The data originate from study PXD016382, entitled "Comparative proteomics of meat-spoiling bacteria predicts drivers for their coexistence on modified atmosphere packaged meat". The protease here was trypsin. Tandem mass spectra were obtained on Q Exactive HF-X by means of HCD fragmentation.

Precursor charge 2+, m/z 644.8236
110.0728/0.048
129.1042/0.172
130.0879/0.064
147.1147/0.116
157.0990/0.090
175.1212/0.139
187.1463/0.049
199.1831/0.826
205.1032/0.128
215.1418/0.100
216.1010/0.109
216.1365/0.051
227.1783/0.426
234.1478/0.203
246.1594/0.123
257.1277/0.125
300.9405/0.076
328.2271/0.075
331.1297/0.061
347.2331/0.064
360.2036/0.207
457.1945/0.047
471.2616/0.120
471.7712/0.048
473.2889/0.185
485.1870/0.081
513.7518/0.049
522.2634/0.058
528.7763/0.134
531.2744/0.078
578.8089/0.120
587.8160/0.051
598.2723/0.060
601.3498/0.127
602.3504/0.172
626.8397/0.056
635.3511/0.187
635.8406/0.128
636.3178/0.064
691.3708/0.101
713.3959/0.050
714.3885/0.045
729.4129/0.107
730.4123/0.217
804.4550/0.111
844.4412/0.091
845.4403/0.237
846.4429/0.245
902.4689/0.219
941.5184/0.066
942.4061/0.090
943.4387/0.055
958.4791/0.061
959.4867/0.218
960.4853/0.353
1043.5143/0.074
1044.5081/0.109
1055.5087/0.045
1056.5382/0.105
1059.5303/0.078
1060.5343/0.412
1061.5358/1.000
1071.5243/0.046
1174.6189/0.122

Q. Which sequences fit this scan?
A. TMDHLNTELSK (0.99)

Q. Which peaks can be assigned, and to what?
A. {"immonium H": 110.0728, "y1-H2O": 129.1042, "y1-NH3": 130.0879, "y1": 147.1147, "a2": 205.1032, "y2-H2O": 216.1365, "y2": 234.1478, "y3": 347.2331, "a4": 457.1945, "y8^2+": 471.2616, "b4": 485.1870, "y9^2+": 528.7763, "b5": 598.2723, "y6": 691.3708, "y7": 804.4550, "y8": 941.5184, "b8": 942.4061, "y9": 1056.5382}
Likely also present: ILTNDQQLNAR, charge 2, m/z 643.36; its peaks: y1 175.1212, b2 227.1783, y2 246.1594, b3 328.2271, y3 360.2036, y4 473.2889, y5 601.3498, y6 729.4129, y7 844.4412, y8 958.4791, y9 1059.5303